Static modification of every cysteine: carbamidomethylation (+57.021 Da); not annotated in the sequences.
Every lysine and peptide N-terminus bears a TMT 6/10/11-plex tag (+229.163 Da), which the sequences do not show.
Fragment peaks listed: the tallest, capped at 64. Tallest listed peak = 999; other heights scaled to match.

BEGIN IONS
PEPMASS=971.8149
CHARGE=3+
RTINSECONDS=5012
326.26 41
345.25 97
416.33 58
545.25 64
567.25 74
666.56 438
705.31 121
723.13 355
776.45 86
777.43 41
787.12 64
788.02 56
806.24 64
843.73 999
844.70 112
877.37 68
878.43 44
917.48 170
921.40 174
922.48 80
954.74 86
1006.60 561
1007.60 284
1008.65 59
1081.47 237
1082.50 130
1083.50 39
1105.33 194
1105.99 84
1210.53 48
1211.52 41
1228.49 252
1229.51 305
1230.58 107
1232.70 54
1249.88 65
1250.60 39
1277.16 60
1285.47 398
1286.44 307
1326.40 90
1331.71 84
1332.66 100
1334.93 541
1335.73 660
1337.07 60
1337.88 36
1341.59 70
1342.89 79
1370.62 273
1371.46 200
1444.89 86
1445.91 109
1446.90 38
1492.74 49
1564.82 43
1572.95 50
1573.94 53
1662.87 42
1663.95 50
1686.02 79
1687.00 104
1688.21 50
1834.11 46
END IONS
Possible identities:
* LQTGFTEPEVLQIFCDTCEAVAR: 99%
Elemental formula: C124[13C]4H202N31[15N]O41S2
Bond coverage: 17 of 22
Observed mass: 2912.423 Da
Residues the ladder does not order: L1-F5, P8-E9
Annotation: y3 at 345.25, y4 at 416.33, y5 at 545.25, y6 at 705.31, y7 at 806.24, y8 at 921.40, y9 at 1081.47, y10 at 1228.49, y11 at 1341.59, y16^2 at 954.74, b5 at 776.45, b6 at 877.37, b7 at 1006.60, b9 at 1232.70, b10 at 1331.71, b10^2 at 666.56, b11 at 1444.89, b11^2 at 723.13, b12 at 1572.95, b12^2 at 787.12, b13 at 1686.02, b13^2 at 843.73, b14^2 at 917.48, b17^2 at 1105.33, b19^2 at 1249.88, b20^2 at 1285.47, b21^2 at 1334.93, b22^2 at 1370.62, y10-18 at 1210.53, y13-18 at 1564.82, y22-18^2 at 1277.16, b5 iso1 at 777.43, b6 iso1 at 878.43, y8 iso1 at 922.48, b7 iso1 at 1007.60, y9 iso1 at 1082.50, b12 iso1 at 1573.94

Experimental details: This one is from Homo sapiens. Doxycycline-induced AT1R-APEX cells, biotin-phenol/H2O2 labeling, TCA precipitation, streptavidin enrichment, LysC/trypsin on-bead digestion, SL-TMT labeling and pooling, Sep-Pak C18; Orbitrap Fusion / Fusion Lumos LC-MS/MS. Conditions of this sample: material: cells (streptavidin-enriched proximity-labeled proteins); genotype: doxycycline-inducible AT1R-APEX overexpression; extract: biotin-streptavidin enrichment; method: TMT multiplexed labeling, Orbitrap. Protease for the digest: trypsin. Fragmented by CID. Low-resolution MS/MS; allow 0.5 m/z on fragment masses.